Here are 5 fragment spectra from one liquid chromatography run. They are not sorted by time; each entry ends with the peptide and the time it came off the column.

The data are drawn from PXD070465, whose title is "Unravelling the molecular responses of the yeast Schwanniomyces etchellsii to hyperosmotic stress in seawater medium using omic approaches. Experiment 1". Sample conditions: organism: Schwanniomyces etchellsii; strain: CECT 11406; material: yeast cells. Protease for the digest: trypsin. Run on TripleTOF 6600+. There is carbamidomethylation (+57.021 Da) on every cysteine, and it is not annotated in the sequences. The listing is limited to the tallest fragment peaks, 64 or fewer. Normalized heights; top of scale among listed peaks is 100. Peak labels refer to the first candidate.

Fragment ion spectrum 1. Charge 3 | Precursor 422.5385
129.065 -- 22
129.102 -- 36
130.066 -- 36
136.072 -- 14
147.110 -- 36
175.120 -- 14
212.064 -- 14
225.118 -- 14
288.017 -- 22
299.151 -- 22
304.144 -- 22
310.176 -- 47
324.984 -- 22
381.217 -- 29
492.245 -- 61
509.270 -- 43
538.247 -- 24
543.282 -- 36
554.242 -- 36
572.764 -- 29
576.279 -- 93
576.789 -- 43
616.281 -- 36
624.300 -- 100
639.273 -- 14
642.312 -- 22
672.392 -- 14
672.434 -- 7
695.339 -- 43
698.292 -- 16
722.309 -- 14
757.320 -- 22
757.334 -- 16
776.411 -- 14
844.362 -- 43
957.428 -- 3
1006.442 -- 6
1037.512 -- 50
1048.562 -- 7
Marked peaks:
310.176 → y2
381.217 → y3
509.270 → y4
624.300 → y5
695.339 → y6
1037.512 → y8
576.279 → y9 2+
642.312 → b5
757.334 → b6
129.102 → y1-H2O
492.245 → y4-NH3
304.144 → y5-NH3 2+
212.064 → b2-NH3
554.242 → b4-NH3
First choice: NNRWADQAYK
Estimated confidence: almost certain
Eluted at 9.2 min

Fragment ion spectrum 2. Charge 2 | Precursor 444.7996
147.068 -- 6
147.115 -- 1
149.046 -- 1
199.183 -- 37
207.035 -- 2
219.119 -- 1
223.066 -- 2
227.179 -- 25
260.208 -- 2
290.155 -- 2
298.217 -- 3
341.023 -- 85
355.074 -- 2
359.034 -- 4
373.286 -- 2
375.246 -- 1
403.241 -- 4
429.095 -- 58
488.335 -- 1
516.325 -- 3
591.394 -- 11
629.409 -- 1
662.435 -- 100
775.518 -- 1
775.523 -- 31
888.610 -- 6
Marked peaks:
147.115 → y1
373.286 → y3
591.394 → y5
662.435 → y6
775.518 → y7
227.179 → b2
298.217 → b3
516.325 → b5
629.409 → b6
199.183 → a2
888.610 → precursor
290.155 → int(AFA)
403.241 → int(LAFA)
First choice: ILAFALLK
Estimated confidence: almost certain
Eluted at 30.6 min

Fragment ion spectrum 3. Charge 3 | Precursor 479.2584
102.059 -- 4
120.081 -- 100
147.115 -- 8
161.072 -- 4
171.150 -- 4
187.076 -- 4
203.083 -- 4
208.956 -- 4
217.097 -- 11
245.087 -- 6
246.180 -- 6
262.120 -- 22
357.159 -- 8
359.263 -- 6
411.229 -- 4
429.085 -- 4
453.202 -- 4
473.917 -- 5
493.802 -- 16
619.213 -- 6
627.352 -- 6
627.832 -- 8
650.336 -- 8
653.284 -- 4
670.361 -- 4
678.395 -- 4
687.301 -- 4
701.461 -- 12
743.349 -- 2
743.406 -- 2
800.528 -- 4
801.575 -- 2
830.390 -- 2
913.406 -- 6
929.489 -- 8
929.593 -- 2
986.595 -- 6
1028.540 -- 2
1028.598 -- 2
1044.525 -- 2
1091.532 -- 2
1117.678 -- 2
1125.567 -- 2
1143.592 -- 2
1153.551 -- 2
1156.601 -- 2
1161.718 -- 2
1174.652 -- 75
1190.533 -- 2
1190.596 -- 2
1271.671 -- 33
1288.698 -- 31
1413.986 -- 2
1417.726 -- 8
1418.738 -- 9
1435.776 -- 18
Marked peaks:
147.115 → y1
246.180 → y2
359.263 → y3
701.461 → y6
800.528 → y7
986.595 → y9
493.802 → y9 2+
1174.652 → y11
1288.698 → y12
262.120 → b2
1190.596 → b11
1271.671 → y12-NH3
619.213 → b6-NH3
1435.776 → precursor
120.081 → Imm-F
First choice: FNGMGEVVKDIVK
Estimated confidence: almost certain
Eluted at 24.4 min

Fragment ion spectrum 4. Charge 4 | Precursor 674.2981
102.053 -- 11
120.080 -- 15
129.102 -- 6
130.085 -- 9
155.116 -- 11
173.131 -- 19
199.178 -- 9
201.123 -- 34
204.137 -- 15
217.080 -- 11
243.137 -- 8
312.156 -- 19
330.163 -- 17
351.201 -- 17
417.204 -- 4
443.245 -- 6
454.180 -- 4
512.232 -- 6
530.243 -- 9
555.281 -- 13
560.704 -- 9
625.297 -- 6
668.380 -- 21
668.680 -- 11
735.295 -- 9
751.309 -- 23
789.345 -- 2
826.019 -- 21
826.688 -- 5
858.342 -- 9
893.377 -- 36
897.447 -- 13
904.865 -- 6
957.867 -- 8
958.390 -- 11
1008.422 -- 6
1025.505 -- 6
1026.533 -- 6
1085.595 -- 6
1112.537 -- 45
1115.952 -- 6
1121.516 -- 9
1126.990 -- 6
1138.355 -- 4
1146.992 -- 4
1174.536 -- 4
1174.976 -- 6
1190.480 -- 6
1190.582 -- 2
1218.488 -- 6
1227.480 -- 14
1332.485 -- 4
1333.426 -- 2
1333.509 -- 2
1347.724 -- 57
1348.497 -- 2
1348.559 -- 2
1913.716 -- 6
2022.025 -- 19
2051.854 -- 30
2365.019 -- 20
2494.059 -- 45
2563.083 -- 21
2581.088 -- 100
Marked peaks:
204.137 → y2
351.201 → y3
668.380 → y6
897.447 → y9
1025.505 → y10
1112.537 → y11
625.297 → y12 2+
417.204 → y12 3+
893.377 → y17 2+
2051.854 → y19
751.309 → y21 3+
2365.019 → y22
2494.059 → y23
2581.088 → y24
201.123 → b2
330.163 → b3
129.102 → y1-H2O
130.085 → y1-NH3
2563.083 → y24-H2O
312.156 → b3-H2O
173.131 → a2
217.080 → int(SE)
120.080 → Imm-F
First choice: LSELAEHESDCSSHSQGGDLGFFGK
Estimated confidence: almost certain
Eluted at 19.8 min

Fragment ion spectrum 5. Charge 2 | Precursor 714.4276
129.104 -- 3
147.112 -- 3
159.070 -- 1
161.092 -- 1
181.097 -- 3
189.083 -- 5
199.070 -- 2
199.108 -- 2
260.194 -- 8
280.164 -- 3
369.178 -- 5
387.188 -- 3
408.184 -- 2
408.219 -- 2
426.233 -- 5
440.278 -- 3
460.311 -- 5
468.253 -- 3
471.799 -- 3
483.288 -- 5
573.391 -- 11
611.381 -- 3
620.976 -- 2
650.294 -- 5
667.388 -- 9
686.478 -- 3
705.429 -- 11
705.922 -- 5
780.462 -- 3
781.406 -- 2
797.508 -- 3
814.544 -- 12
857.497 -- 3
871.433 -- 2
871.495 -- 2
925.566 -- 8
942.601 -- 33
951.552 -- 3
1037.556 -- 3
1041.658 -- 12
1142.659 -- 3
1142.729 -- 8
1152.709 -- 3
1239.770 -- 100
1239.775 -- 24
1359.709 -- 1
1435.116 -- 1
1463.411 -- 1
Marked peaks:
147.112 → y1
260.194 → y2
460.311 → y4
573.391 → y5
686.478 → y6
814.544 → y7
942.601 → y8
471.799 → y8 2+
1041.658 → y9
1142.729 → y10
1239.770 → y11
387.188 → b4
797.508 → y7-NH3
925.566 → y8-NH3
611.381 → y11-H2O 2+
369.178 → b4-H2O
468.253 → b5-H2O
1037.556 → b10-H2O
161.092 → a2
705.429 → precursor-H2O 2+
705.922 → precursor-NH3 2+
181.097 → int(TP-H2O)
199.108 → int(TP)
426.233 → int(PTVQ)
483.288 → int(QQIL)
First choice: STPTVQQILSLLK
Estimated confidence: almost certain
Eluted at 39.3 min